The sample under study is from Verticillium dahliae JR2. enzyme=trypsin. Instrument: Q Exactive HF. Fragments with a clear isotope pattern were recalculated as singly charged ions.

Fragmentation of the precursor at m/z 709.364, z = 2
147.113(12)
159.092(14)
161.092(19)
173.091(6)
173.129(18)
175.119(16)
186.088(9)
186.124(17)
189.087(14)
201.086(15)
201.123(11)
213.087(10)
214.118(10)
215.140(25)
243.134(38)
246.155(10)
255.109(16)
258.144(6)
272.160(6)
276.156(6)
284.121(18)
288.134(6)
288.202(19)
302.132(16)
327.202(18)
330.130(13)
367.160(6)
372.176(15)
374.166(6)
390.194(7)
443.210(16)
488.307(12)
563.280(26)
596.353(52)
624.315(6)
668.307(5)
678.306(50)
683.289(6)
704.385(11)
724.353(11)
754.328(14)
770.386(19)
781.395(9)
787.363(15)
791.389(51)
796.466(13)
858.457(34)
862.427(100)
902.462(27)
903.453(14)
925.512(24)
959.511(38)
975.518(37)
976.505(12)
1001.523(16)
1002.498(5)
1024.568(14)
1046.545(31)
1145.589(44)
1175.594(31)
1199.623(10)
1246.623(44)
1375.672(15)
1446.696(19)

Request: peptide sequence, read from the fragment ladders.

The precursor appears at m/z 709.364 with charge 2+; its neutral mass is 1416.713 Da.

y ladder as read from the C-terminus, with water plus a proton (19.018) as the base:
y1 175.119: +156.101 = R
y2 246.155: +71.036 = A
y ion 563.280: +317.125 = a mass that would fit M + W
y ion 678.306: +115.026 = D
y ion 791.389: +113.083 = L/I
y ion 862.427: +71.038 = A
y ion 975.518: +113.091 = L/I
y ion 1046.545: +71.027 = A
y ion 1175.594: +129.049 = E
From the end of the y ladder to the whole peptide (MH+): 242.13 = a mass that would fit E + L/I, or K + N

b series, N-terminal end first, starting from the mass of a proton (1.007):
b2 243.134: +242.127 = a mass that would fit E + L/I, or K + N
b3 372.176: +129.042 = E
b4 443.210: +71.034 = A

Putting the steps together: [242.127]EALALD[317.125]AR. This is not a full sequence. I and L are not distinguished.

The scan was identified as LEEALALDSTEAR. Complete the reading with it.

LE weighs 242.127, for the gap of 242.127.
STE weighs 317.122, for the gap of 317.125.
Whole peptide: calculated 1416.710 Da, measured 1416.713.

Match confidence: 0.99
Peaks accounted for: 175.119 is y1, 246.155 is y2, 563.280 is y5, 678.306 is y6, 791.389 is y7, 862.427 is y8, 975.518 is y9, 1046.545 is y10, 1175.594 is y11, 243.134 is b2, 372.176 is b3, 443.210 is b4, 215.140 is a2, 330.130 is EEA internal